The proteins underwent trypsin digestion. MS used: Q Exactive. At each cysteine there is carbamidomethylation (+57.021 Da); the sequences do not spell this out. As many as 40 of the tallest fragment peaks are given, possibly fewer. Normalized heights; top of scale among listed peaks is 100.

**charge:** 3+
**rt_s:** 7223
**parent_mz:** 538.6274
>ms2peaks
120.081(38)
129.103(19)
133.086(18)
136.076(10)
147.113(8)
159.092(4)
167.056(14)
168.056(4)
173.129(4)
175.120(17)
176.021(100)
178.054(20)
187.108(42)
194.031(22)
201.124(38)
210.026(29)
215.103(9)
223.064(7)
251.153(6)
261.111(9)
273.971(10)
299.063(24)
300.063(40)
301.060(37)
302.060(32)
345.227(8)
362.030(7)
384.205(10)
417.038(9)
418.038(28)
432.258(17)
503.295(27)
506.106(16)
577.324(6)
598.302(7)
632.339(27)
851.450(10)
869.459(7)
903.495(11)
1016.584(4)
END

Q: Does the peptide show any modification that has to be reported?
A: None.

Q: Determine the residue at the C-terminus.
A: It is arginine (R).

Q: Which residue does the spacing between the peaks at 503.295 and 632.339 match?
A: Delta = 129.044; match: glutamate (E) (residue mass 129.043).

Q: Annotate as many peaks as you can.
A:
mz,ion
175.12,y1 +R
345.23,y3 +GL
432.26,y4 +S
503.30,y5 +A
632.34,y6 +E
903.50,y9 +SAI
1016.58,y10 +I
577.32,y11(2+) +H
215.10,b2 +DV
598.30,b5 +FVH
869.46,b8 +ISA
851.45,b8-18
187.11,a2
384.21,int(FVH)
120.08,imm F

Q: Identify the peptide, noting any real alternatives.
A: DVFVHISAIEASGLR, probability 99%